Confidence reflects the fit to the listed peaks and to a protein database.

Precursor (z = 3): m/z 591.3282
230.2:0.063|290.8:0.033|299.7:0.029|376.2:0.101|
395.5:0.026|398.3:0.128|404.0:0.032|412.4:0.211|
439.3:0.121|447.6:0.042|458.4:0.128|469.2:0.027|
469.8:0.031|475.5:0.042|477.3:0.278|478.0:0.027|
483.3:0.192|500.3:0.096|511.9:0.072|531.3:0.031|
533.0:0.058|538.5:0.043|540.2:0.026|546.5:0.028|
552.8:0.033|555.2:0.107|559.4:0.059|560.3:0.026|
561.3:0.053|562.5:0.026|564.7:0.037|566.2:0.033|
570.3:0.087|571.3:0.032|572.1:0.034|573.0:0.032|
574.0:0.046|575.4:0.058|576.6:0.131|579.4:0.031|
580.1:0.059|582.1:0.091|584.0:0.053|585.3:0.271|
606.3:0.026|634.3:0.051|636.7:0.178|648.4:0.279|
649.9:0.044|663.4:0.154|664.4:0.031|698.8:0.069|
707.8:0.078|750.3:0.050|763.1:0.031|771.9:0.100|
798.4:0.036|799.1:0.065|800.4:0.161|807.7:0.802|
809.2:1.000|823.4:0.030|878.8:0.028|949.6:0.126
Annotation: y1 at 376.2, b5++ at 412.4, y2 at 477.3, b7++ or b2-NH3 at 483.3, b2 at 500.3, b8++ at 511.9, b9++ at 555.2, precursor-H2O+++ at 585.3, y3 at 606.3, y11++ at 636.7, b11++ at 648.4, y4 at 663.4, y4 isotope at 664.4, b5 at 823.4, y8 at 949.6
Possible identities: {"(+229.16)-NRPPEAAGSGETK(+229.16)": "99%"}
Elemental formula: C69[13C]8H128N20[15N]2O25; Mass error: -0.1 ppm; Explained intensity: 33%; Bond coverage: 7 of 12; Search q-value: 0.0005; Organism: Paratrimastix pyriformis; Measured neutral mass: 1770.963 Da; Cleavage: one end was not made by the enzyme

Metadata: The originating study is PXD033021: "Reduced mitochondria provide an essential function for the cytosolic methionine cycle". The sample material stems from Paratrimastix pyriformis. Sample conditions: material: cells; tmt channels: differential centrifugation subcellular fractions (LOPIT). Protease used: trypsin. Instrument = Orbitrap Fusion; fragmentation = CID. Fragments were measured at unit resolution, so match them within 0.5 m/z.